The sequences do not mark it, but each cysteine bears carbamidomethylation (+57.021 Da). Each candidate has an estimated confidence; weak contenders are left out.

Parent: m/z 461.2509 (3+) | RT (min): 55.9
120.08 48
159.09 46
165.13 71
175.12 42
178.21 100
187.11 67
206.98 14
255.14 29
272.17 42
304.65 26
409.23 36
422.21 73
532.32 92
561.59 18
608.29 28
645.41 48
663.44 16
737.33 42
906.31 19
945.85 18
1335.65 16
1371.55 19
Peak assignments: y4 532.32 | b5 422.21 | y5 645.41 | imm F 120.08 | imm W 159.09 | y2 272.17 | b7 737.33 | y1 175.12 | y2-NH3 255.14 | b6 608.29 | b6(2+) 304.65
Sequences that fit:
1. HGAGVWELFIPR (prob. 99%)
PTMs: none | Mass error: +0.4 ppm | Matched intensity: 57% | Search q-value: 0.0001 | Observed mass: 1380.731 Da

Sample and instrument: Proteins were subjected to digestion with trypsin. Which instrument and fragmentation? Orbitrap Fusion Lumos and HCD.